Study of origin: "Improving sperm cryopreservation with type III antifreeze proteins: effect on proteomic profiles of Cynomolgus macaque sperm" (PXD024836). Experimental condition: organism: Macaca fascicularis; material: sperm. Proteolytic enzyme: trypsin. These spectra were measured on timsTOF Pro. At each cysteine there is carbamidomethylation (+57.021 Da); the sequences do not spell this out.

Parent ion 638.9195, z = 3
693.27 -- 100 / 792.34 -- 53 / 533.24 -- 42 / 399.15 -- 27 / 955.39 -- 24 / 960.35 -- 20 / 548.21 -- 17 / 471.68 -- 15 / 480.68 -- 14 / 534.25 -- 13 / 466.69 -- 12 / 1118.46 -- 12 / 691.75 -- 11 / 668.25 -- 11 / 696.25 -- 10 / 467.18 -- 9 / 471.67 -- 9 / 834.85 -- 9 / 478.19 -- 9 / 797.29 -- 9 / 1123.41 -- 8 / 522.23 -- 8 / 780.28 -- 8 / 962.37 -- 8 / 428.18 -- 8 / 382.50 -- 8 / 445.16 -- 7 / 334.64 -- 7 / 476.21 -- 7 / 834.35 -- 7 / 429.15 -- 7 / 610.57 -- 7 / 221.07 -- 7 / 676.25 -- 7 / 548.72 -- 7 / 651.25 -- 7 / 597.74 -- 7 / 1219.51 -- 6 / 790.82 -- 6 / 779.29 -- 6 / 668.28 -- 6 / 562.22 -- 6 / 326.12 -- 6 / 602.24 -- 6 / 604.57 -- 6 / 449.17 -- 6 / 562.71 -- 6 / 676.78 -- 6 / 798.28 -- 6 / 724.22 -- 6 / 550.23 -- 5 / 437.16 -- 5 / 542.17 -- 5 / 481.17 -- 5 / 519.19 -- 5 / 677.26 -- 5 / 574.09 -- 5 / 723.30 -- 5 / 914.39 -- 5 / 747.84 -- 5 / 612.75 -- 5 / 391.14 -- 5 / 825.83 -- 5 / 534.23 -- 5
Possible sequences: {"SCSHSHTYYVCGWDR": 0.99}
Modified residues: only the fixed ones | Formula: C81H111N25O26S2 | Precursor error: -10.8 ppm | Measured neutral mass: 1913.737 Da | Specificity: one end was not made by the enzyme
Labelled peaks:
ion	m/z
b7++	399.15
internal-TYY	428.18
b8-H2O++	471.68
b8++	480.68
y4+	533.24
b9++	562.22
a6+	668.25
y5-NH3+	676.25
b11++	691.75
y5+	693.27
b6+	696.25
b7-H2O+	779.29
y12++	790.82
y6+	792.34
b7+	797.29
y13-NH3++	825.83
y13++	834.35
y14++	914.39
y7+	955.39
b8+	960.35
y8+	1118.46
b9+	1123.41
y9+	1219.51